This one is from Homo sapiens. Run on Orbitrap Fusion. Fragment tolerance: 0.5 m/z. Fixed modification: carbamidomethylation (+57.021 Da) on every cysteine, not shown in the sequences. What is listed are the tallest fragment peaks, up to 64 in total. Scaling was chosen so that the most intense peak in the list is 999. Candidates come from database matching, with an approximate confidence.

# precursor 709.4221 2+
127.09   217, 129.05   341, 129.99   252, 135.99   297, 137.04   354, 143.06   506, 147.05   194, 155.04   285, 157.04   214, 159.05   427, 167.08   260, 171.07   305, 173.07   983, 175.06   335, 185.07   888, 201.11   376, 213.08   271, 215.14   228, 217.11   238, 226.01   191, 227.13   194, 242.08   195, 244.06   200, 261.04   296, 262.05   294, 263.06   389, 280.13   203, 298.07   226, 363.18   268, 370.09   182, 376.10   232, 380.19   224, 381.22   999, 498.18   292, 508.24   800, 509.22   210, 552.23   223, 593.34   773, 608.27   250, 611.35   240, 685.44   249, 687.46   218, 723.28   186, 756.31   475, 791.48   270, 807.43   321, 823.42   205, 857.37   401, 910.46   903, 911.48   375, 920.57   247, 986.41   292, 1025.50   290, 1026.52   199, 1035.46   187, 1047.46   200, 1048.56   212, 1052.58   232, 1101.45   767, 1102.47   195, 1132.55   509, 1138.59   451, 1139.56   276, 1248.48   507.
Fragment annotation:
- 185.07: y1
- 242.08: y2
- 370.09: y3
- 498.18: y4
- 611.35: y5
- 823.42: y7
- 910.46: y8
- 1025.50: y9
- 1138.59: y10
- 280.13: b2
- 508.24: b4
- 807.43: b7
- 920.57: b8
- 1048.56: b9
- 167.08: y1-H2O
- 593.34: y5-H2O
- 263.06: b2-NH3
- 376.10: b3-NH3
- 509.22: b4+i
- 911.48: y8+i
- 1026.52: y9+i
- 1139.56: y10+i
Suggested sequence: LR[Label:13C(6)15N(4)]LDSIVIQQGR[Label:13C(6)15N(4)] [99%]
Calculated monoisotopic mass: 1416.8316 Da; Error: -1.4 ppm; Matched intensity: 37%; Neutral mass: 1416.830 Da; Order not fixed by the main ion series: L1-R2, I6-V7